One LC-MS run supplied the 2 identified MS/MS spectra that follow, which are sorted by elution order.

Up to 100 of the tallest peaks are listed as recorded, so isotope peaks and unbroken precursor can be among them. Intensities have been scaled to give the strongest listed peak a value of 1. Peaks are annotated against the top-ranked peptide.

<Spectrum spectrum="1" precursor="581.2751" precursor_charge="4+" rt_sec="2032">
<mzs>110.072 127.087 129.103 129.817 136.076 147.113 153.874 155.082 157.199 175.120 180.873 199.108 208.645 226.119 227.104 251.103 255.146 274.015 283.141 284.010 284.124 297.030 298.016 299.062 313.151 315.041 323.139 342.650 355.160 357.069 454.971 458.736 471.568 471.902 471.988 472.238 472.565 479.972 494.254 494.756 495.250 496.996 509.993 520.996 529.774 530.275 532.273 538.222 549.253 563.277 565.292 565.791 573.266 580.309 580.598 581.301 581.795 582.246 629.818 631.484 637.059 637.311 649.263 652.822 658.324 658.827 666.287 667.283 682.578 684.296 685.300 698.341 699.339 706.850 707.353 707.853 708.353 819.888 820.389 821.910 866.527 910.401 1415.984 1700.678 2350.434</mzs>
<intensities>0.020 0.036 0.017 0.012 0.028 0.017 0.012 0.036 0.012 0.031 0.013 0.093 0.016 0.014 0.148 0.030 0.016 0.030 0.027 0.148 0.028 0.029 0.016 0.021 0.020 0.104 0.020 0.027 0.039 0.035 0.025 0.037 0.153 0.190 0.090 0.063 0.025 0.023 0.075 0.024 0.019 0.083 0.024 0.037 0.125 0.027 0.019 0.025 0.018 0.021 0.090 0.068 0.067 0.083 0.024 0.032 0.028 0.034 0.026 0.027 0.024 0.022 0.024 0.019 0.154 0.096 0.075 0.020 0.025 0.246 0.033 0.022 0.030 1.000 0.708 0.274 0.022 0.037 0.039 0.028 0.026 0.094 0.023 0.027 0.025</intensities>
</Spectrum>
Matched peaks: 127.087 a2, 155.082 b2, 175.120 y1, 199.108 int PE-CO, 226.119 int QP, 227.104 int PE, 255.146 a4, 283.141 b4, 284.124 int EPG, 313.151 int PGAS, 355.160 int EQP, 458.736 y9(2+), 471.568 y15(3+), 471.902 y15(3+) isotope, 472.238 y15(3+) 2nd isotope, 494.254 y10(2+), 494.756 y10(2+) isotope, 529.774 y11(2+), 530.275 y11(2+) isotope, 538.222 b7-H2O, 565.292 y12(2+), 565.791 y12(2+) isotope, 629.818 y13(2+), 658.324 y14(2+), 658.827 y14(2+) isotope, 666.287 b8-H2O, 684.296 b8, 685.300 b8 isotope, 698.341 y15-NH3(2+), 706.850 y15(2+), 707.353 y15(2+) isotope, 707.853 y15(2+) 2nd isotope, 708.353 y15(2+) 3rd isotope, 910.401 b10
Sequence: GPGASGEQPEPGEAAAGGAAEEARR, 90%

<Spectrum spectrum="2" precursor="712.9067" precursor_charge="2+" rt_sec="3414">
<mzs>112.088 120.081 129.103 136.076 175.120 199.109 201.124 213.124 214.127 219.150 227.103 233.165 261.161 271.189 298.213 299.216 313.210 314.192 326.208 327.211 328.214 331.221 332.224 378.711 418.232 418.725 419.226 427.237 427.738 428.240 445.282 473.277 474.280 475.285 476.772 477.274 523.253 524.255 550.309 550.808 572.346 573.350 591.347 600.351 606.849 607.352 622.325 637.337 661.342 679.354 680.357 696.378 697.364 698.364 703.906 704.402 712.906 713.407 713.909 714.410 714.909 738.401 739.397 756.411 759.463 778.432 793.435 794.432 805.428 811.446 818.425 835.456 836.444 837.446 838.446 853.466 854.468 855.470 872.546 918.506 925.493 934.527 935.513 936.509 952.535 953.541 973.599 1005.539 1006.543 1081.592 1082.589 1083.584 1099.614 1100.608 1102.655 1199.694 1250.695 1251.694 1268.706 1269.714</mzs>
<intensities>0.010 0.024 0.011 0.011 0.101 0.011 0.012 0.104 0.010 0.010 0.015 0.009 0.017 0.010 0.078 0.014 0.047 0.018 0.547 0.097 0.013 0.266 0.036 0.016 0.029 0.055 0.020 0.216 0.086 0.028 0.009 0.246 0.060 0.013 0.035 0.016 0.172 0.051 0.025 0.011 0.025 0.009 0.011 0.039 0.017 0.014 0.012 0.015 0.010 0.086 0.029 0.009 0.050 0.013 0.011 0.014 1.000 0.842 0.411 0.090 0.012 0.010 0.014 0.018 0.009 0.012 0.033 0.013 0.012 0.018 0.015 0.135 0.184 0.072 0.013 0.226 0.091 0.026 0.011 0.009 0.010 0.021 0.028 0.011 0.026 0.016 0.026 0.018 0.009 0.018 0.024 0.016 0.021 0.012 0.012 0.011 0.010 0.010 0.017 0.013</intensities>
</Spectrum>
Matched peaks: 112.088 immonium R-NH3, 120.081 immonium F, 175.120 y1, 213.124 b2, 214.127 b2 isotope, 233.165 int LF-CO, 261.161 int LF, 298.213 a3, 299.216 a3 isotope, 313.210 y2-H2O, 314.192 y2-NH3, 326.208 b3, 327.211 b3 isotope, 328.214 b3 2nd isotope, 331.221 y2, 332.224 y2 isotope, 378.711 y6(2+), 418.232 y7-H2O(2+), 418.725 y7-NH3(2+), 419.226 y7-NH3(2+) isotope, 427.237 y7(2+), 427.738 y7(2+) isotope, 428.240 y3-H2O, 445.282 a4, 473.277 b4, 474.280 b4 isotope, 475.285 b4 2nd isotope, 476.772 y8(2+), 477.274 y8(2+) isotope, 523.253 int PPNVD, 524.255 int PPNVD isotope, 550.309 y9(2+), 550.808 y9(2+) isotope, 572.346 b5, 573.350 b5 isotope, 606.849 y10(2+), 607.352 y10(2+) isotope, 679.354 int PPNVDR, 680.357 int PPNVDR isotope, 703.906 parent-H2O(2+), 704.402 parent-H2O(2+) isotope, 712.906 parent(2+), 713.407 parent(2+) isotope, 713.909 parent(2+) 2nd isotope, 714.410 parent(2+) 3rd isotope, 738.401 y6-H2O, 756.411 y6, 835.456 y7-H2O, 836.444 y7-NH3, 837.446 y7-NH3 isotope, 838.446 y7-NH3 2nd isotope, 853.466 y7, 854.468 y7 isotope, 855.470 y7 2nd isotope, 934.527 y8-H2O, 935.513 y8-NH3, 936.509 y8-NH3 isotope, 952.535 y8, 953.541 y8 isotope, 1081.592 y9-H2O, 1082.589 y9-H2O isotope, 1083.584 y9-H2O 2nd isotope, 1099.614 y9, 1250.695 b11, 1251.694 b11 isotope
Sequence: (+42.01)-GLLFVPPNVDRR, 99%

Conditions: The biological source of the sample is Homo sapiens. The digest was prepared with trypsin. Dissociation method: HCD.